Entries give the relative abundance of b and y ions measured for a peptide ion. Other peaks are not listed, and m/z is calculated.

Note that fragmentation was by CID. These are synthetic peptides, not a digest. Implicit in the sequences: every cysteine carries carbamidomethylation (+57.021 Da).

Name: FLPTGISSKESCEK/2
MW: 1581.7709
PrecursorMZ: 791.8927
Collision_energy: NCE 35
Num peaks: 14
523.218 3 y4
562.766 2 y10++
629.366 2 b6
652.261 7 y5
661.816 100 y12++
718.840 3 b13++
780.356 2 y6
867.388 2 y7
954.420 8 y8
1060.567 2 b10
1067.504 2 y9
1124.525 3 y10
1225.573 1 y11
1322.626 7 y12

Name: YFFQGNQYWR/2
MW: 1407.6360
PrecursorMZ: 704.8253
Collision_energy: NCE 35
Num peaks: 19
311.139 34 b2
361.198 23 y2
458.207 14 b3
476.225 4 y7++
524.262 29 y3
549.759 88 y8++
586.266 16 b4
623.294 13 y9++
643.287 6 b5
652.320 15 y4
757.330 4 b6
766.363 14 y5
823.385 100 y6
885.389 9 b7
951.443 54 y7
1048.452 9 b8
1098.512 59 y8
1234.532 13 b9
1245.580 2 y9

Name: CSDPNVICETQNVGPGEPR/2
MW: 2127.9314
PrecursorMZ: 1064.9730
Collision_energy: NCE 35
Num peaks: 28
363.097 1 b3
401.214 3 y3
458.236 2 y4
555.289 28 y5
574.193 2 b5
612.310 100 y6
673.261 15 b6
711.378 18 y7
786.345 27 b7
825.421 17 y8
883.928 44 y16++
941.442 9 y17++
946.376 8 b8
953.480 11 y9
1054.528 11 y10
1075.418 3 b9
1176.466 7 b10
1183.570 13 y11
1304.525 7 b11
1343.601 38 y12
1418.568 7 b12
1456.685 33 y13
1517.636 38 b13
1555.753 3 y14
1574.657 9 b14
1728.732 1 b16
1766.849 2 y16
1857.774 8 b17

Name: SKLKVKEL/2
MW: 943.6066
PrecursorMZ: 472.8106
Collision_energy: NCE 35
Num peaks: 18
216.134 34 b2
229.160 2 b4++
244.658 4 y4++
261.145 3 y2
278.694 1 b5++
329.218 16 b3
342.742 9 b6++
365.247 2 y6++
389.239 25 y3
407.263 100 b7++
429.295 14 y7++
457.313 17 b4
488.308 15 y4
556.382 15 b5
616.403 28 y5
684.477 21 b6
729.487 72 y6
813.519 6 b7

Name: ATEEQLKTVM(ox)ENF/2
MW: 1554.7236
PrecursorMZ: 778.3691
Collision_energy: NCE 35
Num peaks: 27
280.129 4 y2
302.135 3 b3
409.172 3 y3
431.177 4 b4
499.255 3 y8++
500.769 3 b9++
556.207 25 y4
559.236 9 b5
563.284 1 y9++
574.287 5 b10++
627.805 5 y10++
638.808 11 b11++
655.276 16 y5
672.320 43 b6
692.327 9 y11++
695.830 100 b12++
742.851 24 y12++
756.323 91 y6
800.415 16 b7
884.418 29 y7
901.463 11 b8
997.502 11 y8
1000.531 32 b9
1125.561 7 y9
1147.566 19 b10
1254.604 3 y10
1276.609 16 b11

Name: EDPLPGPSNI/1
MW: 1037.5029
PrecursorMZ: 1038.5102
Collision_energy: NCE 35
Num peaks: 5
430.230 5 y4
584.304 100 y6
793.373 1 b8
794.441 21 y8
907.416 4 b9

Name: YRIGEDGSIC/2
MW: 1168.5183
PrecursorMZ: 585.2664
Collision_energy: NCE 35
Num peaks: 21
179.048 30 y1
292.133 18 y2
310.164 1 b5++
320.172 9 b2
367.677 1 b6++
379.165 2 y3
433.256 2 b3
436.186 5 y4
439.704 2 b8++
490.277 3 b4
496.246 4 b9++
503.735 2 y9++
551.213 8 y5
619.320 9 b5
734.347 9 b6
737.277 5 y7
791.368 7 b7
850.361 11 y8
878.400 19 b8
991.484 100 b9
1006.462 3 y9

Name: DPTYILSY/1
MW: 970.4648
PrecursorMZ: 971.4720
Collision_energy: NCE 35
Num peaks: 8
382.197 1 y3
477.198 14 b4
495.281 3 y4
590.282 62 b5
658.345 7 y5
703.366 100 b6
790.398 90 b7
856.445 1 y7

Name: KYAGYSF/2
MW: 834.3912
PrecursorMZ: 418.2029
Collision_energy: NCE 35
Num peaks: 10
166.086 79 y1
253.118 62 y2
292.166 9 b2
335.663 14 b6++
363.203 18 b3
473.203 10 y4
544.240 16 y5
583.287 72 b5
670.320 100 b6
707.304 4 y6